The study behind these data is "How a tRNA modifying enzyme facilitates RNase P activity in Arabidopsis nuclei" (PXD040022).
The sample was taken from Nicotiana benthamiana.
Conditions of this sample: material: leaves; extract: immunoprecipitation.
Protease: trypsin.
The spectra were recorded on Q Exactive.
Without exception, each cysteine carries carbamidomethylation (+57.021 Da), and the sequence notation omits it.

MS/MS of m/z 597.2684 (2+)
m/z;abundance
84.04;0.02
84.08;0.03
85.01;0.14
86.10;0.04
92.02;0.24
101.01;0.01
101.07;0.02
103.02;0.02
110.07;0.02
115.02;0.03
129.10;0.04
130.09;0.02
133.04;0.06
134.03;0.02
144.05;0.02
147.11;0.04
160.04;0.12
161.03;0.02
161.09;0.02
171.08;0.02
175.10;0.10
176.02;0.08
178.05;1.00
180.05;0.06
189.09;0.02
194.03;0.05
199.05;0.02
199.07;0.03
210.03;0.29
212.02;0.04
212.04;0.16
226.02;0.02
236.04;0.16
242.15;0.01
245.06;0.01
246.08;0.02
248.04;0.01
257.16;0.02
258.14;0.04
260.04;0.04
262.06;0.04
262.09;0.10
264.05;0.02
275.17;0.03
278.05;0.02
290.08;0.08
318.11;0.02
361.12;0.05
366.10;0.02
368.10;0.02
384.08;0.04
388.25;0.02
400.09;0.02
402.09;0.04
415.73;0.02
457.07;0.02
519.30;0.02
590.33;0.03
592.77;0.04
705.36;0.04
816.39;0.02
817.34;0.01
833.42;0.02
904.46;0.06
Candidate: CEAQDAMLQK
Probability: 99%
Calculated mass: 1192.5216 Da | Precursor mass error: +0.5 ppm | Backbone bonds with an ion: 8 of 9 | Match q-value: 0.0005 | Neutral mass: 1192.522 Da
Fragment matches:
a2 262.09
b2 290.08
y8 904.46
a1 133.04
b3 361.12
Imm-L/I 86.10
y1-H2O 129.10
y6 705.36
y1 147.11
y2-NH3 258.14
y5 590.33
y2 275.17
Imm-K-NH3 84.08
y7-NH3 816.39
y1-NH3 130.09
y2-H2O 257.16
y3 388.25
y4 519.30
y7 833.42
Imm-Q 101.07
Imm-E-H2O 84.04